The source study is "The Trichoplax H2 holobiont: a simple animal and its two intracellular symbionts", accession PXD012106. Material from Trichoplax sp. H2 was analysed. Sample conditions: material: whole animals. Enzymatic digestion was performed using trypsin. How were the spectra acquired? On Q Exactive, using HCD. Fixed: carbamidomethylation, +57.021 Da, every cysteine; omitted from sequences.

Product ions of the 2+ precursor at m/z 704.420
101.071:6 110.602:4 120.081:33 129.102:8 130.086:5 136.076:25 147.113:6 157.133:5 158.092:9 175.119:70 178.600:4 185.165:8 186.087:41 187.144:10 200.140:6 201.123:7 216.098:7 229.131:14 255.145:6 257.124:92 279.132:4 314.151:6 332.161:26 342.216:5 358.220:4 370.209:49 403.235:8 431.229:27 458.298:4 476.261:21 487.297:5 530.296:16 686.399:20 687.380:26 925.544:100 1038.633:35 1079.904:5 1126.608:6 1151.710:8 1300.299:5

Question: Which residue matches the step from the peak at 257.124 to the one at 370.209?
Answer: The two peaks differ by 113.085; this matches leucine or isoleucine (L/I), residue mass 113.084.

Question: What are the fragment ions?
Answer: y1 = 175.119; y4 = 487.297; y8 = 925.544; y9 = 1038.633; y10 = 1151.710; b2 = 186.087; b3 = 257.124; b4 = 370.209; a2 = 158.092; a3 = 229.131; a4 = 342.216; immonium Q = 101.071

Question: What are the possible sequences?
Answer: NAAIIPLLDLAQR (prob. 99%)

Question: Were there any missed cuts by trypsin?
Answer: No missed cleavages.